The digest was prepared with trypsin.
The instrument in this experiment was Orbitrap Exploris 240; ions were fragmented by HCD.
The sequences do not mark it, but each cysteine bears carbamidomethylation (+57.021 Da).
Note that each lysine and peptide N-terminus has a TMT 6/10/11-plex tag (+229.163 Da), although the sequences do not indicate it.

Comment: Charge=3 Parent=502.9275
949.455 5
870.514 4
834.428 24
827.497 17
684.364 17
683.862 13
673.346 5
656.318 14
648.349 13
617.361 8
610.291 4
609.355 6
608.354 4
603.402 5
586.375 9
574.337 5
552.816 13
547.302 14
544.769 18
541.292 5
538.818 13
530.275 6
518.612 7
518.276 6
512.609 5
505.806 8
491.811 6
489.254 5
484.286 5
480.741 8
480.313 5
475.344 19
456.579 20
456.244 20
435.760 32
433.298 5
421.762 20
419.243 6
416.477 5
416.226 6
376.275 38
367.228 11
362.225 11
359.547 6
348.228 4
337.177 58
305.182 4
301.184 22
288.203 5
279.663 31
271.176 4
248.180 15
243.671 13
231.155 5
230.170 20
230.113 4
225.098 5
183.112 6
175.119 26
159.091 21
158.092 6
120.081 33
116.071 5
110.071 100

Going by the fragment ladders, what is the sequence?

With a charge of 3+, the precursor at m/z 502.9275 amounts to 1505.761 Da as a neutral molecule.

Here is the y series, read from the C-terminus and starting from water plus a proton (19.018):
y1 175.119: +156.101 = R
y2 288.203: +113.084 = L/I
y3 419.243: +131.040 = M
y4 547.302: +128.059 = Q
y5 648.349: +101.047 = T
y6 834.428: +186.079 = W
y7 949.455: +115.027 = D
Step from the last y ion to MH+: 557.31 = a gap of unknown composition

Together the steps give <gap 557.31>DWTQMLR, with each open stretch written as its mass. Mass does not tell L from I, so L stands for either.

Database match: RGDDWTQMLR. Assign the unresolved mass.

(tmt)-RGD weighs 557.312, for the gap of 557.31.
Peptide mass: 1505.761 Da (calculated).

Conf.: firm, 99%
Peak annotations: 158.09 = y1-NH3; 159.09 = immonium W; 175.12 = y1; 230.17 = tag ion; 271.18 = y2-NH3; 279.66 = b3^2+; 288.20 = y2; 337.18 = b4^2+; 419.24 = y3; 480.74 = b6^2+; 530.28 = y4-NH3; 541.29 = b3-NH3; 544.77 = b7^2+; 547.30 = y4; 610.29 = b8^2+; 648.35 = y5; 656.32 = b4-NH3; 673.35 = b4; 834.43 = y6; 949.46 = y7